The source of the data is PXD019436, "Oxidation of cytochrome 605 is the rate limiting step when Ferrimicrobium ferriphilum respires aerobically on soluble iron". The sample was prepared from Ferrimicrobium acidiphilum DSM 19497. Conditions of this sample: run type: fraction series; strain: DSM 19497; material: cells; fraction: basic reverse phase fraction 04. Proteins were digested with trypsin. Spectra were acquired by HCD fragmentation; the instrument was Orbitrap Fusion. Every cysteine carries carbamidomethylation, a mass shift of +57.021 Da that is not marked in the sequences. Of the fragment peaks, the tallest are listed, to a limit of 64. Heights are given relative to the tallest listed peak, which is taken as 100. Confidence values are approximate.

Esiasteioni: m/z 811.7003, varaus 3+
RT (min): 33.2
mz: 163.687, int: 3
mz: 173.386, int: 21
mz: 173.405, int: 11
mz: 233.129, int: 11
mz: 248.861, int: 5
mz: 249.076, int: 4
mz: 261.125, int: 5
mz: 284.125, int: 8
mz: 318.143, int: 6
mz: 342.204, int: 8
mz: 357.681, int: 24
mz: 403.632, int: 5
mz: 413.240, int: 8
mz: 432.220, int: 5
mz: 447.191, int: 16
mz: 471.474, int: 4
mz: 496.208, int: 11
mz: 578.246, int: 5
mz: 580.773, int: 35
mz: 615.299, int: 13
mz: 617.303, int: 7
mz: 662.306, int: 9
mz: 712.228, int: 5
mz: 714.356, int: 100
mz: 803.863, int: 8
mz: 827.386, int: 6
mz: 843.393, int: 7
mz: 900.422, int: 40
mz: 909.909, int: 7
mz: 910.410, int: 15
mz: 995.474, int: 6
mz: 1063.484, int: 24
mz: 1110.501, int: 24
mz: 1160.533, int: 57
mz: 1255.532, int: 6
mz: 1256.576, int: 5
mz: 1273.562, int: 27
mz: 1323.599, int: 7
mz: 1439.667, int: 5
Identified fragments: y3 +EQR (432.220) | y5 +GQ (617.303) | y6 +P (714.356) | y6(2+) (357.681) | y7 +E (843.393) | y8 +G (900.422) | y9 +Y (1063.484) | y10 +P (1160.533) | y10(2+) (580.773) | y11 +Y (1323.599) | y11(2+) (662.306) | y14(2+) +PAD (803.863) | y16(2+) +PD (909.909) | b3 +LDI (342.204) | b4 +A (413.240) | b6 +SD (615.299) | b8 +PD (827.386) | b10 +PA (995.474) | b11 +D (1110.501) | b12 +Y (1273.562) | int. YP-CO (233.129) | int. YP (261.125) | int. DPA (284.125) | int. PADY (447.191) | int. PDPAD (496.208)
Call: LDIASDPDPADYPYGEPGQEQR, 99%
Modifications: none; Mass error: +0.9 ppm; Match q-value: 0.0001; Protein: L-glyceraldehyde 3-phosphate reductase (gpr4, A0A0D8FRD9); Position in protein: 316-337; Measured neutral mass: 2432.079 Da; Order not fixed by the main ion series: L1-I3, S5-D6, P7-D8, P9-A10, G18-Q19, E20-R22